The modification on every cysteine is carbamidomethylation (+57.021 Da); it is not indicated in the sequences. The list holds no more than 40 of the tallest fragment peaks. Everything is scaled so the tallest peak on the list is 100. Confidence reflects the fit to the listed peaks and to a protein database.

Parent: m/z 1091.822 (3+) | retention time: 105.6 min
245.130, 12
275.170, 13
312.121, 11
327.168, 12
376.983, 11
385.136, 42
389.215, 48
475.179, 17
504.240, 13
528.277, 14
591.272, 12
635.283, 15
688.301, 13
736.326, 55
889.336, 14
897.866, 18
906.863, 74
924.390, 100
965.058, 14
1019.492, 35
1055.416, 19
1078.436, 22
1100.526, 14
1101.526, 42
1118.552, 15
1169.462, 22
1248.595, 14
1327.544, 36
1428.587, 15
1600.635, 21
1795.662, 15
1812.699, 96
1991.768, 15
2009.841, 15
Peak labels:
y3 +GAK	275.170
y4 +N	389.215
y5 +D	504.240
y6 +M	635.283
y7 +T	736.326
y9 +GM	924.390
y10 +M	1055.416
y11 +N	1169.462
y13 +GT	1327.544
y14 +T	1428.587
y16 +GD	1600.635
y18 +PD	1812.699
y18^2	906.863
b5	591.272
b9	1019.492
b10 +V	1118.552
y18-NH3	1795.662
y18-H2O^2	897.866
b3-NH3	312.121
b4-NH3	475.179
b6-NH3	688.301
b10-H2O	1100.526
b10-NH3	1101.526
b11-NH3	1248.595
int FP	245.130
int PDGD	385.136
Peptide: QAEYVNSLNVFPVPDGDTGTNMGMTMDNGAK (confidence 0.99)
Modified residues: none
Molecular formula: C137H213N37O50S3
Theoretical neutral mass: 3272.4424 Da
Explained intensity: 87%
Protein's organism: Streptococcus mutans
Observed mass: 3272.444 Da

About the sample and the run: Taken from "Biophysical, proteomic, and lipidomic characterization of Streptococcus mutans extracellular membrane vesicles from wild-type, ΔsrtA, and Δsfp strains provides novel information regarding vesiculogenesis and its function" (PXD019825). Source organism: Streptococcus mutans serotype C. Recorded for this sample: material: cytoplasmic membrane; medium: Terleckyj defined medium; genotype: srtA deletion. The proteins were cleaved with trypsin. Mass spectrometer: Q Exactive HF.